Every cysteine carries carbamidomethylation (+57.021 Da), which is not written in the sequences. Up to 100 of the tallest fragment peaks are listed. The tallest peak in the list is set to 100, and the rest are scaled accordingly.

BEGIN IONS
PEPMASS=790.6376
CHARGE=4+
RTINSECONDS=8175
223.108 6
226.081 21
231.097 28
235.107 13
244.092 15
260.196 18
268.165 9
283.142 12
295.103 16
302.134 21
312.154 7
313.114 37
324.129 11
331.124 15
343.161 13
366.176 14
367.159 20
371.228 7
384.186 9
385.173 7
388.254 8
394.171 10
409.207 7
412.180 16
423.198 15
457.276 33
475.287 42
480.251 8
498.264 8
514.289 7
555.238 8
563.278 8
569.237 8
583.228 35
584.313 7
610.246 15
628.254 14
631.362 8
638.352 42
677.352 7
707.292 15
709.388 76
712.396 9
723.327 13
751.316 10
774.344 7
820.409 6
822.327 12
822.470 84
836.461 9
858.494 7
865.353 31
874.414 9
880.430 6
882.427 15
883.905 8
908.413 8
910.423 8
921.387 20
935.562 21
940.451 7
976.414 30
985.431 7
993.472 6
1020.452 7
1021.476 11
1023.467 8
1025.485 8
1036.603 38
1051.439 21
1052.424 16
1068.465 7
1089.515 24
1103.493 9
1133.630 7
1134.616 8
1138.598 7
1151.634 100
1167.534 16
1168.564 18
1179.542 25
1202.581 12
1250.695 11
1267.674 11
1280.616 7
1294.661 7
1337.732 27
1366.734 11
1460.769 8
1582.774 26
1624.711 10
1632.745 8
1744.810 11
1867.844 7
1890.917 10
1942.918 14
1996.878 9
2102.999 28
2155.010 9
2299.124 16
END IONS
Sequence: HGEVCPANWKPNSATIKPDPVASLSYFSS
Conf.: 90%
Not ruled out: nothing close
Calculated mass: 3158.5131 Da | Cleavages seen: 10 of 28 | From protein: Thioredoxin peroxidase (TPx-2, Q9Y0D3) | Species: Schistosoma mansoni | Precursor neutral mass: 3158.521 Da | Peptide ends: one end was not made by the enzyme | Order not shown by the fragments: H1-E3, P6-A7, P11-K17, P18-D19, P20-V21, A22-S29
Assigned peaks:
324.129 b3
423.198 b4
583.228 b5
751.316 b7
865.353 b8
1051.439 b9
1179.542 b10
1890.917 b17
2102.999 b19
2299.124 b21
367.159 b7-H2O(2+)
1744.810 b16-H2O
723.327 a7

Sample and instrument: Derived from Schistosoma mansoni. The sample: material: male head; time: adult, 45 days after mouse infection; sex: male. Peptides were generated by digestion with trypsin.